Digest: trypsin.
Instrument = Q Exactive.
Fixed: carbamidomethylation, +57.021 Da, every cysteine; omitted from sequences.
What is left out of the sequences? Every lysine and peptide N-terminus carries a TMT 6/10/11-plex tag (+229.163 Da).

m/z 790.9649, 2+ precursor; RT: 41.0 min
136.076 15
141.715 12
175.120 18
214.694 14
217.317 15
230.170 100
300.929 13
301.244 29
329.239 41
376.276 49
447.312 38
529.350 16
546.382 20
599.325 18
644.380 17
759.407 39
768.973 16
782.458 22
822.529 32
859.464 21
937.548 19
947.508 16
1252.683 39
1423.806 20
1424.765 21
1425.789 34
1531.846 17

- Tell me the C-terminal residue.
  K, that is, lysine.

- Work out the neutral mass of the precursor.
  Using (m/z − 1.00728) × 2, the mass is 1579.915 Da.

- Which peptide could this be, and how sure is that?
  VTVDDYLVAK
Estimated confidence: firm

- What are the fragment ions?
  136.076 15 imm(Y)
141.715 12 ?
175.120 18 ?
214.694 14 ?
217.317 15 ?
230.170 100 intact tag
300.929 13 ?
301.244 29 a1
329.239 41 b1
376.276 49 y1
447.312 38 y2
529.350 16 b3
546.382 20 y3
599.325 18 ?
644.380 17 b4
759.407 39 b5
768.973 16 ?
782.458 22 precursor-17^2+
822.529 32 y5
859.464 21 ?
937.548 19 y6
947.508 16 ?
1252.683 39 y9
1423.806 20 ?
1424.765 21 ?
1425.789 34 ?
1531.846 17 ?